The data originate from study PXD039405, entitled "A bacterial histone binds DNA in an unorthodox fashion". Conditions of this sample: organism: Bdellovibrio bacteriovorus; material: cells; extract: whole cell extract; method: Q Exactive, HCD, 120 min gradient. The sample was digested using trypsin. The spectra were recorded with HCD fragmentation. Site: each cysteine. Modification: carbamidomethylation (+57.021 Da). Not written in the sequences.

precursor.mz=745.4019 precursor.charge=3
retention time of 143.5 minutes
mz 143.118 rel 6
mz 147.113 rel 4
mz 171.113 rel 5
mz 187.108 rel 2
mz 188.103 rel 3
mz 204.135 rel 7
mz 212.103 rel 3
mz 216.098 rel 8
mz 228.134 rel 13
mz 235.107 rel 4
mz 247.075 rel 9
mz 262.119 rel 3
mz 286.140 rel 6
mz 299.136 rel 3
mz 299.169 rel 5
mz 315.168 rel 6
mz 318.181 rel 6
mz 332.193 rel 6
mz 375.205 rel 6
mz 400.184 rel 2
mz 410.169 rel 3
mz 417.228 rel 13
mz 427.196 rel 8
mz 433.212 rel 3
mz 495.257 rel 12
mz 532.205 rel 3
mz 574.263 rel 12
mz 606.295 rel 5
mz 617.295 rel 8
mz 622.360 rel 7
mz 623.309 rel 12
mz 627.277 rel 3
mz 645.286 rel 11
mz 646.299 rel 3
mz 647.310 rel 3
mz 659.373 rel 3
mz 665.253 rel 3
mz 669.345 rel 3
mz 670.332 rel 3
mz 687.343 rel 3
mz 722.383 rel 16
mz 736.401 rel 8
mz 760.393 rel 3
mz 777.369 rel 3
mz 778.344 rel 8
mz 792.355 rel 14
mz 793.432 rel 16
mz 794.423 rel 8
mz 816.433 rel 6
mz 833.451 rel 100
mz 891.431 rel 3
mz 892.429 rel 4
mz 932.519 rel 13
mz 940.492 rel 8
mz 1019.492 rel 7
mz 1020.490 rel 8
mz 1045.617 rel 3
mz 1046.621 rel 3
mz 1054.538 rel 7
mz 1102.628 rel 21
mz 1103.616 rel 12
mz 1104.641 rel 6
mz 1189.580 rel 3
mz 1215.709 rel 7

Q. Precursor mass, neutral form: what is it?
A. Applying (m/z − 1.00728) × 3 yields 2233.184 Da.

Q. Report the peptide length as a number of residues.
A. Its length is 20 residues.

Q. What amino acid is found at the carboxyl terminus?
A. K, that is, lysine.

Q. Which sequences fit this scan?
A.
  MDLDGIFVQIGLVPNSQFLK - firm

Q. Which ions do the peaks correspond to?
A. 143.118 (int GI-CO) | 147.113 (y1) | 171.113 (int GI) | 204.135 (y3^2) | 212.103 (int PN) | 228.134 (int VQ) | 247.075 (b2) | 286.140 (int LDG) | 299.136 (int PNS) | 299.169 (int QIG) | 318.181 (int GIF) | 375.205 (int FVQ) | 417.228 (y7^2) | 427.196 (int PNSQ) | 532.205 (b5) | 574.263 (int PNSQF) | 617.295 (a6) | 622.360 (y5) | 627.277 (b6-H2O) | 645.286 (b6) | 687.343 (int PNSQFL) | 736.401 (y6) | 792.355 (b7) | 816.433 (y7-NH3) | 833.451 (y7) | 891.431 (b8) | 932.519 (y8) | 1019.492 (b9) | 1020.490 (b9+i) | 1045.617 (y9) | 1046.621 (y9+i) | 1102.628 (y10) | 1189.580 (b11) | 1215.709 (y11)
Likely also present: NTDFFGLVDGLNFAVQYQGK, charge 3, m/z 745.04; its peaks: 216.098 (b2) | 332.193 (y3) | 495.257 (y4) | 722.383 (y6) | 940.492 (y8) | 1054.538 (y9)